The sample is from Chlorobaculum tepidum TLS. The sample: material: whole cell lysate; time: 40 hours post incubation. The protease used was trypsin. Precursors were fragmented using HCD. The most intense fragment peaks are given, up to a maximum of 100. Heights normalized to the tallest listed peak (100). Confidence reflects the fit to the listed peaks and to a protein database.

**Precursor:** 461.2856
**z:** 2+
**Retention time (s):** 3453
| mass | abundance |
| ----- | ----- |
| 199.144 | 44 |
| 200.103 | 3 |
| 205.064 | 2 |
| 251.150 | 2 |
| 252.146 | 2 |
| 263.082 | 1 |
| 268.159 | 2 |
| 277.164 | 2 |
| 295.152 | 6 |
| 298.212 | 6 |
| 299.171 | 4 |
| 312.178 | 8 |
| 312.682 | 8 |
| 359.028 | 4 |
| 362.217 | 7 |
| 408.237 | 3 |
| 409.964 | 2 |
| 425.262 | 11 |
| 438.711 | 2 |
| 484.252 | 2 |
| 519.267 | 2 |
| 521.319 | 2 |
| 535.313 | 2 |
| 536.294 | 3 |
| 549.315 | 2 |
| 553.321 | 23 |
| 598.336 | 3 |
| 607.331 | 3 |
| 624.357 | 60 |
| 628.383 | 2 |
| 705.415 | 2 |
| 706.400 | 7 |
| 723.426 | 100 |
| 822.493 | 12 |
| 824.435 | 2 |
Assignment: VVVAQLHR [very high, 99%]
Mods: none
Mass error: +1.2 ppm
Matched intensity: 91%
Bond coverage: 6 of 7
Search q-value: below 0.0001
Source protein: DNA-directed RNA polymerase subunit beta (rpoB, Q8KG15)
Residues: 146-153
Order not fixed by the main ion series: H7-R8
Assignments: 312.178 [y2 +HR] | 425.262 [y3 +L] | 553.321 [y4 +Q] | 277.164 [y4++] | 624.357 [y5 +A] | 312.682 [y5++] | 723.426 [y6 +V] | 362.217 [y6++] | 822.493 [y7 +V] | 199.144 [b2 +VV] | 298.212 [b3 +V] | 295.152 [y2-NH3] | 408.237 [y3-NH3] | 535.313 [y4-H2O] | 536.294 [y4-NH3] | 607.331 [y5-NH3] | 706.400 [y6-NH3] | 200.103 [internal AQ] | 251.150 [internal LH] | 299.171 [internal VAQ]